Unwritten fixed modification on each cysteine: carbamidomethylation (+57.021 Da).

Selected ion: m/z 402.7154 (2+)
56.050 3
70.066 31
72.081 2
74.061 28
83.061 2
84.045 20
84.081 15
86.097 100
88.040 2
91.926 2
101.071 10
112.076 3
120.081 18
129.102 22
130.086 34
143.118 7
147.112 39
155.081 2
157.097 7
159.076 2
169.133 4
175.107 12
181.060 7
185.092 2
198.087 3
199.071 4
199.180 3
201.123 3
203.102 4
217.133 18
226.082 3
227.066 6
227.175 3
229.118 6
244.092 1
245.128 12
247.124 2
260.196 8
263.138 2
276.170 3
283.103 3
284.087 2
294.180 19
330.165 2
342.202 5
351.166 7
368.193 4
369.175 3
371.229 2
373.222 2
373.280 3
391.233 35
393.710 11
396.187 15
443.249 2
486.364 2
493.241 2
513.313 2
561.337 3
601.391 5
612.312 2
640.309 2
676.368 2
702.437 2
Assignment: QDGLPFK (almost certain)
Elemental formula: C37H57N9O11
Calculated mass: 803.4178 Da
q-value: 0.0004
Source protein: Glycogen synthase (glgA, B5YA13)
Residues: 146-152
Protein's organism: Coprothermobacter proteolyticus
Order not shown by the fragments: G3-L4
Fragment assignments:
147.112,y1
294.180,y2
391.233,y3
561.337,y5
676.368,y6
244.092,b2
129.102,y1-H2O
130.086,y1-NH3
276.170,y2-H2O
373.222,y3-H2O
226.082,b2-H2O
227.066,b2-NH3
283.103,b3-H2O
284.087,b3-NH3
396.187,b4-H2O
493.241,b5-H2O
640.309,b6-H2O
101.071,a1
393.710,precursor-H2O++
217.133,internal-PF-CO
245.128,internal-PF
70.066,imm. P
84.045,imm. Q-NH3
84.081,imm. K-NH3
86.097,imm. L/I
88.040,imm. D
120.081,imm. F

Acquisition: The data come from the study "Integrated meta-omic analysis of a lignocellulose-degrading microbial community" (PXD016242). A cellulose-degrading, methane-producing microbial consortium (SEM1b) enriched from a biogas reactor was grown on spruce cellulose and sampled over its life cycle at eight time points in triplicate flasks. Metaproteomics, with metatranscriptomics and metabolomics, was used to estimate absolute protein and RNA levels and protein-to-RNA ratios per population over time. Experimental condition: organism: SEM1b microbial consortium (Ruminiclostridium thermocellum, Coprothermobacter proteolyticus, Methanothermobacter thermautotrophicus and others); material: cells from culture; medium: spruce cellulose medium; time: 18 h. Proteolytic enzyme: trypsin. Data were collected with HCD fragmentation on Q Exactive.